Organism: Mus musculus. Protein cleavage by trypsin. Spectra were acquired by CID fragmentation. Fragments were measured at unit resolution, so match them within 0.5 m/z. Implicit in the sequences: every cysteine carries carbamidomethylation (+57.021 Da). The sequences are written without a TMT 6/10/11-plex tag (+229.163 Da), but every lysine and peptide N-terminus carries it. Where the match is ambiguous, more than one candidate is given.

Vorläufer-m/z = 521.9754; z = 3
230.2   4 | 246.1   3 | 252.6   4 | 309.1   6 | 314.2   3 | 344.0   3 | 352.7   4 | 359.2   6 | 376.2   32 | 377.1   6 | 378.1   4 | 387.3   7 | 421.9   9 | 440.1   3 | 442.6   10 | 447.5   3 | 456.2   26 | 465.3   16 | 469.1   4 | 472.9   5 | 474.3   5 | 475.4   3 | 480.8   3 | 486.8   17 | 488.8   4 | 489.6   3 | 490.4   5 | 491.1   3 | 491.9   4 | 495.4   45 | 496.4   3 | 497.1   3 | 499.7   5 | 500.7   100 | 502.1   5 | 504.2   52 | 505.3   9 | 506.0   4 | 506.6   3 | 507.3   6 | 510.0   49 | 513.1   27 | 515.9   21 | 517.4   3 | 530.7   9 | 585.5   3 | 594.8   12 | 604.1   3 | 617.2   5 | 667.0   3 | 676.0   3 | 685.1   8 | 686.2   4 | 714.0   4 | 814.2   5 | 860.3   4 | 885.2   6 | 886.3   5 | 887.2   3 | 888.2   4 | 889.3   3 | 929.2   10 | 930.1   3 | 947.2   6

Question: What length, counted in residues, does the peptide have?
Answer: Peptide length = 10 residues.

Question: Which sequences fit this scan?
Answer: TQLNSSSLQK
Est. probability: 99%

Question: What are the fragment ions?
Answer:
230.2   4 [?] | 246.1   3 [?] | 252.6   4 [?] | 309.1   6 [?] | 314.2   3 [?] | 344.0   3 [?] | 352.7   4 [?] | 359.2   6 [?] | 376.2   32 [y1] | 377.1   6 [y1 M+1] | 378.1   4 [?] | 387.3   7 [?] | 421.9   9 [b6-H2O^2] | 440.1   3 [?] | 442.6   10 [?] | 447.5   3 [?] | 456.2   26 [?] | 465.3   16 [b7-H2O^2] | 469.1   4 [?] | 472.9   5 [?] | 474.3   5 [?] | 475.4   3 [?] | 480.8   3 [?] | 486.8   17 [?] | 488.8   4 [?] | 489.6   3 [?] | 490.4   5 [?] | 491.1   3 [?] | 491.9   4 [?] | 495.4   45 [?] | 496.4   3 [?] | 497.1   3 [?] | 499.7   5 [?] | 500.7   100 [?] | 502.1   5 [?] | 504.2   52 [y2] | 505.3   9 [y2 M+1] | 506.0   4 [?] | 506.6   3 [?] | 507.3   6 [?] | 510.0   49 [?] | 513.1   27 [?] | 515.9   21 [precursor-H2O^3] | 517.4   3 [?] | 530.7   9 [b8^2] | 585.5   3 [?] | 594.8   12 [b9^2] | 604.1   3 [?] | 617.2   5 [?] | 667.0   3 [?] | 676.0   3 [?] | 685.1   8 [?] | 686.2   4 [?] | 714.0   4 [?] | 814.2   5 [?] | 860.3   4 [b6] | 885.2   6 [?] | 886.3   5 [?] | 887.2   3 [?] | 888.2   4 [?] | 889.3   3 [?] | 929.2   10 [b7-H2O] | 930.1   3 [b7-H2O M+1] | 947.2   6 [?]

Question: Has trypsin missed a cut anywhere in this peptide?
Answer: None present.

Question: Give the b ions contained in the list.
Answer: b6, b8 and b9.

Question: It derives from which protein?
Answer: Serine/threonine-protein kinase MARK2 (Mark2, Q05512), residues 87 to 96.